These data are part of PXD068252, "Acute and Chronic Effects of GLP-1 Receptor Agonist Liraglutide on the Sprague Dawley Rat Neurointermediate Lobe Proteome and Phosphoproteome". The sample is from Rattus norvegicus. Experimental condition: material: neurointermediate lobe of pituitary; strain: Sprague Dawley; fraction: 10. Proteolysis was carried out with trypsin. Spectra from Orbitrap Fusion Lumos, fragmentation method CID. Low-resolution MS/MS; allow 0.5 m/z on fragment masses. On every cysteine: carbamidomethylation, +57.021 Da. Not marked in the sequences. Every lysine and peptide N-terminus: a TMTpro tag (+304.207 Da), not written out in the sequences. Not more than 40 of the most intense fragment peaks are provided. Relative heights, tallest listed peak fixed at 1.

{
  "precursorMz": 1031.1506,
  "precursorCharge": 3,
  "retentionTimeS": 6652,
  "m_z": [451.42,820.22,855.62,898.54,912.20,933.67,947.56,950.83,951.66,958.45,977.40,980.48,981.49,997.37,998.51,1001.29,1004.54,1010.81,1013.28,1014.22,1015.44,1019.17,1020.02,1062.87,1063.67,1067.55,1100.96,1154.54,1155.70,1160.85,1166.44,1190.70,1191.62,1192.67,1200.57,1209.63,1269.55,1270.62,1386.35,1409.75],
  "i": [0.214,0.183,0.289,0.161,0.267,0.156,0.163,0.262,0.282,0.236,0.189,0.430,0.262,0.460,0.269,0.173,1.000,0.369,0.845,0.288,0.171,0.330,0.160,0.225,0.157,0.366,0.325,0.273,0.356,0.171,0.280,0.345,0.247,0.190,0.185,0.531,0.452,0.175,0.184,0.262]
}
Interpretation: LLEDGDDFSLNDALDSSN[Deamidated]SM[Oxidation]QTVQR (possible, 50%); LLEDGDDFSLNDALDSSNSM[Oxidation]Q[Deamidated]TVQR (unlikely, 15%); LLEDGDDFSLNDALDSSNSM[Oxidation]QTVQ[Deamidated]R (unlikely, 15%)
Assigned peaks, taking the likeliest candidate: b12++ at 820.22 | b13++ at 855.62 | y16++ at 898.54 | b14++ at 912.20 | b6 at 947.56 | y8 at 980.48 | y8 iso1 at 981.49 | b16++ at 1013.28 | y9 at 1067.55 | y10 at 1154.54 | b8 at 1209.63 | y11 at 1269.55 | y11 iso1 at 1270.62 | b23-H2O++ at 1386.35 | b10 at 1409.75